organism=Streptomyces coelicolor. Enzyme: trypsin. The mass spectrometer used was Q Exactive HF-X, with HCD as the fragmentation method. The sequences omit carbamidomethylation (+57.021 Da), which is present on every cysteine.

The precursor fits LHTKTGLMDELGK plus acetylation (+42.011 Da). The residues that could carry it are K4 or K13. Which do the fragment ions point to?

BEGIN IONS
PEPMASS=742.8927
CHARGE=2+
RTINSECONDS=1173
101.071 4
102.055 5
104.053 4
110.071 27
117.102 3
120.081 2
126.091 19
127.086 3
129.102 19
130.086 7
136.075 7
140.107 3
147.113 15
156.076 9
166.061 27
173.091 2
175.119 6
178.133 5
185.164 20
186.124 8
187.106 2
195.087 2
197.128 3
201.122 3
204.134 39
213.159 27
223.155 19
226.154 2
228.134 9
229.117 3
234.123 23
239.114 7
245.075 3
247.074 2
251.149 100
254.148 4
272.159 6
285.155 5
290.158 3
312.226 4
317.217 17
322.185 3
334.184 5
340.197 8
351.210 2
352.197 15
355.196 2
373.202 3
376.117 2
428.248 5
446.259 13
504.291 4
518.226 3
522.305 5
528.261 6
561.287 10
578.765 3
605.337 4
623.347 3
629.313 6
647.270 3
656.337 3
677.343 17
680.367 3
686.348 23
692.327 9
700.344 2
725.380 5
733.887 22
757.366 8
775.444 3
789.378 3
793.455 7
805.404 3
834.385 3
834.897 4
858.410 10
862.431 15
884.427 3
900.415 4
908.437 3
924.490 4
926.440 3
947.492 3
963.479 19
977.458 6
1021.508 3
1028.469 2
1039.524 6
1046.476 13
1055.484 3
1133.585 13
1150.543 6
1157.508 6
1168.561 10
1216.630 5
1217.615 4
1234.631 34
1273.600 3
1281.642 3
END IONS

The signal assigned to y2 at 204.134, y3 at 317.217 and y9 at 963.479 is compatible with K4 and not with K13. Modified at K4: LHTK[Acetyl]TGLMDELGK.

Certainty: 99%
Annotated peaks:
y1	147.113
y2	204.134
y3	317.217
y4	446.259
y5	561.287
y6	692.327
y7	805.404
y8	862.431
y9	963.479
y10	1133.585
y11	1234.631
y12++	686.348
b2	251.149
b3	352.197
b4	522.305
b5	623.347
b6	680.367
b7	793.455
b8	924.490
b9	1039.524
b10	1168.561
b11	1281.642
y1-H2O	129.102
y1-NH3	130.086
y2-H2O	186.124
y2-NH3	187.106
y4-H2O	428.248
y11-H2O	1216.630
y11-NH3	1217.615
y12-H2O++	677.343
b3-H2O	334.184
b4-H2O	504.291
b5-H2O	605.337
b7-H2O	775.444
b9-H2O	1021.508
b10-H2O	1150.543
a2	223.155
parent-H2O++	733.887
int. HT	239.114
int. DE	245.075
int. MD	247.074
int. TK[Acetyl]-H2O	254.148
int. TK[Acetyl]	272.159
int. MDE	376.117
E immonium	102.055
M immonium	104.053
H immonium	110.071
K(ac)-NH3 immonium	126.091